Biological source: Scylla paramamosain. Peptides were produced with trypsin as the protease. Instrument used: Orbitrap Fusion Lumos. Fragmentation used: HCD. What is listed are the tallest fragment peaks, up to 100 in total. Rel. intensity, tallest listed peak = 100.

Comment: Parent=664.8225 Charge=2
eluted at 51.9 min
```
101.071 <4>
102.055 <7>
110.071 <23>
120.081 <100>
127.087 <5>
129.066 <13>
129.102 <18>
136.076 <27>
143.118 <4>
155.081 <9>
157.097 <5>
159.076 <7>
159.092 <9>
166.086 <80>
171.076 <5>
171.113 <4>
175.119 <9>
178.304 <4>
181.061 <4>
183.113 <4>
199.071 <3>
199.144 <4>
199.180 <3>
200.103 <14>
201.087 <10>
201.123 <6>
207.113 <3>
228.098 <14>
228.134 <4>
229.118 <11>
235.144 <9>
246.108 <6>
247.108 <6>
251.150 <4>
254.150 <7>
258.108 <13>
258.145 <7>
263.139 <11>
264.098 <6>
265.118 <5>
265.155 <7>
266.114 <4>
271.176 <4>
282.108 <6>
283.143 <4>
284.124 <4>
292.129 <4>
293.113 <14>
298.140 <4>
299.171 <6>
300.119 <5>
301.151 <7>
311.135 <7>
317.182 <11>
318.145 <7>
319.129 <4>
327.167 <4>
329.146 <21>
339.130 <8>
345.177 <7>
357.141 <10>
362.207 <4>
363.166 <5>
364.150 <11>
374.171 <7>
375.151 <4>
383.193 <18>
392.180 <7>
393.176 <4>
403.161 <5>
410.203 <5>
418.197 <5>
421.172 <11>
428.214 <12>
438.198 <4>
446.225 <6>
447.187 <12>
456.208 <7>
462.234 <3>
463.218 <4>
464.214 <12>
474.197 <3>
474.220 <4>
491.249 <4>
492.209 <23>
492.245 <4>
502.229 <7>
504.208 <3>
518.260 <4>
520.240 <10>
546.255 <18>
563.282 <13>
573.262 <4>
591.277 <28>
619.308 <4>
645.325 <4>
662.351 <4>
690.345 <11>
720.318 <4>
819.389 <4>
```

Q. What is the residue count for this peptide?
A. A total of 13 residues.

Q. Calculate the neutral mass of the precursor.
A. Neutral mass = 2 × (m/z − 1.00728) = 1327.630 Da.

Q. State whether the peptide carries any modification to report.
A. No, none to report.

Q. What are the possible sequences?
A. AGAEYVVESTGVF
Estimated confidence: very strong, 99%
Alternative assignments: none close

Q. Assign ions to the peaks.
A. imm F = 120.081, y1 = 166.086, b6 = 591.277, imm Y = 136.076, b5 = 492.209, b4 = 329.146, b3 = 200.103, int(STG-H2O) = 228.098, a6 = 563.282, int(GAE) = 258.108, b2 = 129.066, a5 = 464.214, b7 = 690.345, int(GAEY) = 421.172, int(AEY) = 364.150, b4-H2O = 311.135, imm E = 102.055, a4 = 301.151, y2 = 265.155, int(EYV) = 392.180, int(TGV) = 258.145, int(EYV-H2O) = 374.171, int(STGV) = 345.177, int(STG) = 246.108, b8 = 819.389, int(EYVV) = 491.249, int(AEYV) = 463.218, y5-H2O = 492.245, int(YVV) = 362.207, a2 = 101.071, int(ESTG) = 375.151, b6-H2O = 573.262, a7 = 662.351, b5-H2O = 474.197